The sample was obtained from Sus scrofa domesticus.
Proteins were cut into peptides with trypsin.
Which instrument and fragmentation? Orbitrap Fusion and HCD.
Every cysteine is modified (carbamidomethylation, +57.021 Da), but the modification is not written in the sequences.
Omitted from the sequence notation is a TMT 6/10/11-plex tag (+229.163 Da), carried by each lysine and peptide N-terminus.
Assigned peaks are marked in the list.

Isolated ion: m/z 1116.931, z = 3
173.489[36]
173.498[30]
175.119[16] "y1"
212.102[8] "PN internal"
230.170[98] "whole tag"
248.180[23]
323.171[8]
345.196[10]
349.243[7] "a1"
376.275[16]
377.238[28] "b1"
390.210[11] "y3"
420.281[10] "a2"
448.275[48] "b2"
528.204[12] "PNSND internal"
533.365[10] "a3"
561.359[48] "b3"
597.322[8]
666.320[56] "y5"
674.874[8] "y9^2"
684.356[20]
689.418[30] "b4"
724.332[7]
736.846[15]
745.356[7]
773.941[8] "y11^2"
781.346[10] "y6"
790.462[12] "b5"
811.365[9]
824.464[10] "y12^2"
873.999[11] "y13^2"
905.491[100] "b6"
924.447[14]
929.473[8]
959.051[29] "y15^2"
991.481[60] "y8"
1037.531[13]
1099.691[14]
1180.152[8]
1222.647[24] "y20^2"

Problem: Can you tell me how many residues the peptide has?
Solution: Number of residues: 26.

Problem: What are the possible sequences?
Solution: {"FAIQTDPNSNDGLVTVVKPIDFETNR": "99%"}

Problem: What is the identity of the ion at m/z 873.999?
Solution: m/z 873.999 is assigned as y13^2, that is, the last 13 residues (VTVVKPIDFETNR), charge 2+.

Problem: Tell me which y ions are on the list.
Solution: y1, y3, y5, y6, y8, y9, y11, y12, y13, y15 and y20.

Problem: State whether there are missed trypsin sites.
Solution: Count: 0.

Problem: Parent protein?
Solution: Cadherin-2 (CDH2, A0A4X1VGU7), residues 435 to 460 (shared; other genes: 1).